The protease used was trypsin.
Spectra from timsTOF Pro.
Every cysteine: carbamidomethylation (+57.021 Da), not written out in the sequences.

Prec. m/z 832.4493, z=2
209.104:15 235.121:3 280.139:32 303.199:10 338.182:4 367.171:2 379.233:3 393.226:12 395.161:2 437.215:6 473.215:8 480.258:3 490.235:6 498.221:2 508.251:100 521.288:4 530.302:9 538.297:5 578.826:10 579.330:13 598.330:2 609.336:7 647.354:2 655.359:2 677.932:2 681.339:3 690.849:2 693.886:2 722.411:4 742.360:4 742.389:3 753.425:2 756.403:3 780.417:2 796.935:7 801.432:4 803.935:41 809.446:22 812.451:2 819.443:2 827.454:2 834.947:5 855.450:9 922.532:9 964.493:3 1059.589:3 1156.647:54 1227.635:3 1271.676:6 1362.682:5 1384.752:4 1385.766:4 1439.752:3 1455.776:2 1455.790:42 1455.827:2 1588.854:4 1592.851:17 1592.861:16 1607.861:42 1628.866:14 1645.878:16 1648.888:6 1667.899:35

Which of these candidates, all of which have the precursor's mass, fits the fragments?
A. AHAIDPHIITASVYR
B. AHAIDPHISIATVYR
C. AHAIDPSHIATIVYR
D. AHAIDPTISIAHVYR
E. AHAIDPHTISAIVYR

B fits best. b and y ions that find a matching peak: 19 for A, 22 for B, 16 for C, 16 for D and 17 for E.

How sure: 0.99
Assignments:
209.104	b2
280.139	b3
338.182	y2
393.226	b4
437.215	internal HAID
480.258	a5
490.235	b5-H2O
508.251	b5
521.288	y9-H2O^2
530.302	y9^2
538.297	y4
578.826	y10^2
579.330	y10^2 isotope
609.336	y5
722.411	y6
742.360	b7
796.935	y14^2
809.446	y7
827.454	a8
855.450	b8
922.532	y8
1059.589	y9
1156.647	y10
1227.635	b12
1271.676	y11
1384.752	y12
1385.766	y12 isotope
1455.790	y13
1592.851	y14